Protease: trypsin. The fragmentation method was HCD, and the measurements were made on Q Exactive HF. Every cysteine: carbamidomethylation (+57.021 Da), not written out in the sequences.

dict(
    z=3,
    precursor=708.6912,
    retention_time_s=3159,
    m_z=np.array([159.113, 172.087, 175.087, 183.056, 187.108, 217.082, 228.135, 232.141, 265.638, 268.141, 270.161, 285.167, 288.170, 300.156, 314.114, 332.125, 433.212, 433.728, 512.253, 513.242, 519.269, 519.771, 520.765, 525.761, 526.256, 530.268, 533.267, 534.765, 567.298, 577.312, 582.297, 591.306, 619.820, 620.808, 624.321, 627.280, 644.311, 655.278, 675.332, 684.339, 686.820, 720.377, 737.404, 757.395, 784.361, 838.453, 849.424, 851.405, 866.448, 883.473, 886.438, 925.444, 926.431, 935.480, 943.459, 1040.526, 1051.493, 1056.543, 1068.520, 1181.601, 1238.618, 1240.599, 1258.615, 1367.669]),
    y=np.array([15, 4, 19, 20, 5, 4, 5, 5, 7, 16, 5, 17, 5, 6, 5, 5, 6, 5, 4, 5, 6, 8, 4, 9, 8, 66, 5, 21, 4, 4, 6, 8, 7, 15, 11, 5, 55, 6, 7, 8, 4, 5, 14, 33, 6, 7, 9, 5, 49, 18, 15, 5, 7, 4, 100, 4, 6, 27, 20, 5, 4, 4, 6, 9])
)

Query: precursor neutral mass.
2123.052 Da, found by subtracting 1.00728 from the m/z and multiplying the difference by 3.

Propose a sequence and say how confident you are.
QRPGQGLEW[Oxidation]IGEINPSNGR
Match confidence: fairly high

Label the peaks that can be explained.
y9 943.459
y5 530.268
y6 644.311
b8 866.448
y7 757.395
y10 1056.543
b9^2 534.765
b9 1068.520
b2 285.167
b2-17 268.141
y8 886.438
y11-18^2 620.808
b7 737.404
b6 624.321
b9-18^2 525.761
b8-17 849.424
b12 1367.669
b10^2 591.306
b9-17^2 526.256
b12^2 684.339
y10-18^2 519.771
y9-17 926.431
y5^2 265.638
a8 838.453
b12-18^2 675.332
b11^2 619.820
internal GLE 300.156
b9-17 1051.493
b10-18^2 582.297
y4 433.212
y11 1258.615
y6-17 627.280
b10 1181.601
y5-17 513.242
b8^2 433.728
y2 232.141
internal EW[Oxidation] 332.125
y9-18 925.444
internal EW[Oxidation]-18 314.114
internal IN 228.135
b7-17 720.377
y11-18 1240.599
b5 567.298
a9 1040.526
b11 1238.618
y5-18 512.253

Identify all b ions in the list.
b2, b5, b6, b7, b8, b9, b10, b11 and b12.

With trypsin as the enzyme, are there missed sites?
No, none.